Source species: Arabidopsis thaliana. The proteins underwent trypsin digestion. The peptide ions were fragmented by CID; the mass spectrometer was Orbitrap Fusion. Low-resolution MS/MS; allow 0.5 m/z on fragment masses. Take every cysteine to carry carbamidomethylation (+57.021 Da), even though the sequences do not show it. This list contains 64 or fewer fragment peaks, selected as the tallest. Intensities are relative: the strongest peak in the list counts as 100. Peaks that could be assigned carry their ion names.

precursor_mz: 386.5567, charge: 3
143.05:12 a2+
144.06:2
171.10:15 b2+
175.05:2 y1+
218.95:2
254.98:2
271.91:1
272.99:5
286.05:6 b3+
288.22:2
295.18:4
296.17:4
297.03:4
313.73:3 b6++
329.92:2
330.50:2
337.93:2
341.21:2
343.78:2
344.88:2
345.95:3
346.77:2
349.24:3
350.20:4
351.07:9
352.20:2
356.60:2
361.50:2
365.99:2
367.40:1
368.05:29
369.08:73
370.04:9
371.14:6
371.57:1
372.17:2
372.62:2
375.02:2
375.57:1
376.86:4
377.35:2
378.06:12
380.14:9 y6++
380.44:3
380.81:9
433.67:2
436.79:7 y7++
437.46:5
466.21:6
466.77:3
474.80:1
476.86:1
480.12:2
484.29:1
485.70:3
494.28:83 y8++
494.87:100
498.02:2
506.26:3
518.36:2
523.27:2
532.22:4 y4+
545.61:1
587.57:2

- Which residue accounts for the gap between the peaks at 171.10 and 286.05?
  The gap amounts to 114.95; the matching residue is aspartate (D) at residue mass 115.03.

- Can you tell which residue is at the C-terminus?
  Arginine, R.

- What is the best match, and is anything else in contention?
  GLDIVKDELR, 0.99

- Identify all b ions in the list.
  b2, b3 and b6.

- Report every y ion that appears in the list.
  y1, y4, y6, y7 and y8.

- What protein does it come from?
  Mitochondrial import inner membrane translocase subunit TIM44-2 (TIM44-2, Q5XF06), residues 198 to 207 (not unique: other genes encoding it, 3).

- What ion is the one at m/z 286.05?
  It is b3+ at m/z 286.05: the first 3 residues (GLD), charge 1+.